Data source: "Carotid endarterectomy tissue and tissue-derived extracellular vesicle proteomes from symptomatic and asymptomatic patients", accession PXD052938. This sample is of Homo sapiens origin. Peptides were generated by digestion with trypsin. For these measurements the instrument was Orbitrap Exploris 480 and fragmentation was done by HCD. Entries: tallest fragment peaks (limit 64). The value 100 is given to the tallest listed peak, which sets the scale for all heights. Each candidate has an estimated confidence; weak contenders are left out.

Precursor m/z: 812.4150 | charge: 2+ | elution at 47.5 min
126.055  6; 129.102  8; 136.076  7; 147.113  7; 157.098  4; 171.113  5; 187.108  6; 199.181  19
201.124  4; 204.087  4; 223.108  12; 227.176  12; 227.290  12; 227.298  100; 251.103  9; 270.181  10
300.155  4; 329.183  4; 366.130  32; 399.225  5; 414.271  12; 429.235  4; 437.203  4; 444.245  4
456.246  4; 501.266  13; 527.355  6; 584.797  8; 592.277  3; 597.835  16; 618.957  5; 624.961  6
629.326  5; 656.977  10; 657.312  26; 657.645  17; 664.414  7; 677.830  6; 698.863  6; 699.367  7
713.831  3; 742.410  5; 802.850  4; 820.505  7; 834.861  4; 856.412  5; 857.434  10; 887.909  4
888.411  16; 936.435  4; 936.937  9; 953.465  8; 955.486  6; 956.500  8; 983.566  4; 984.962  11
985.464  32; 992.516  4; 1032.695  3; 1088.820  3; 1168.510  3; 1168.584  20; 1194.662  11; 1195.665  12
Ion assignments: 1168.584 (y11); 501.266 (y5); 857.434 (y8); 270.181 (b3); 584.797 (y11++); 129.102 (a2); 956.500 (y9); 147.113 (y1); 677.830 (y13++); 629.326 (y6); 399.225 (b4); 742.410 (y7); 444.245 (y4); 157.098 (b2); 201.124 (y2-NH3); 329.183 (y3-H2O); 456.246 (b5)
Putative IDs:
#1 VGLEGPDVDLQGPEAK, 0.99
Mods: none
Elemental formula: C70H114N18O26
Monoisotopic mass: 1622.8152 Da
Explained intensity: 20%
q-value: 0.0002
Source protein: Neuroblast differentiation-associated protein AHNAK (AHNAK, Q09666)
Cleavage: one end was not made by the enzyme
Residues whose order the peaks leave open: V1-G2, P6-D7, P13-A15